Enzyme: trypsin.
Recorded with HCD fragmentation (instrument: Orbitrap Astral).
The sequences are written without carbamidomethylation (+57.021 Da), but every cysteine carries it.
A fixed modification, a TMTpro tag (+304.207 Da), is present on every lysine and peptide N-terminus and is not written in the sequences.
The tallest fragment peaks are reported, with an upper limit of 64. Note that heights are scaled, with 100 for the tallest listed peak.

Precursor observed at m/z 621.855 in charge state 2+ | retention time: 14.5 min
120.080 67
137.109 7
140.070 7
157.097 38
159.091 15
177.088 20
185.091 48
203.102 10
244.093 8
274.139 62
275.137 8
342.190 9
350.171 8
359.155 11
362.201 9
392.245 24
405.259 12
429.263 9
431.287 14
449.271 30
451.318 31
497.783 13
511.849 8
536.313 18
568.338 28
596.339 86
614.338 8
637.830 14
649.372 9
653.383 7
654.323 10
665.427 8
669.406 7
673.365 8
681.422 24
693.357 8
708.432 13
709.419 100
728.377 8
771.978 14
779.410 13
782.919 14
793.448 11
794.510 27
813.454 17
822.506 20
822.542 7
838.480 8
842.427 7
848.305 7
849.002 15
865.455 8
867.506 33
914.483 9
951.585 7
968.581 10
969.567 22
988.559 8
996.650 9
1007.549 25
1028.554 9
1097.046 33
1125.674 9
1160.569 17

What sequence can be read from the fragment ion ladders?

The precursor has m/z 621.855 and charge 2+, which gives a neutral mass of 1241.695 Da.

For the b series, read from the N-terminus and start from a proton (1.007):
b1 392.245: +391.238 = S with the terminal +304.21
b2 449.271: +57.026 = G
b3 596.339: +147.068 = F
b4 709.419: +113.080 = L/I
b5 822.506: +113.087 = L/I
b6 969.567: +147.061 = F
Interval from the last b ion to the full peptide (MH+ less H2O): 255.13 = an open gap

The steps fix SGFLLF(255.13 Da), where a mass stands for residues that they leave open. L = Leu or Ile.

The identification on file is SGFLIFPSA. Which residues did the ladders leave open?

The gap of 255.13 is PSA, calculated 255.122.
The whole peptide comes to 1241.698 Da, against 1241.695 measured.

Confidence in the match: 99%
Assignments: y2 = 177.088, y3 = 274.139, b1 = 392.245, b2 = 449.271, b3 = 596.339, b4 = 709.419, b5 = 822.506, b6 = 969.567, a3 = 568.338, a4 = 681.422, a5 = 794.510, imm. F = 120.080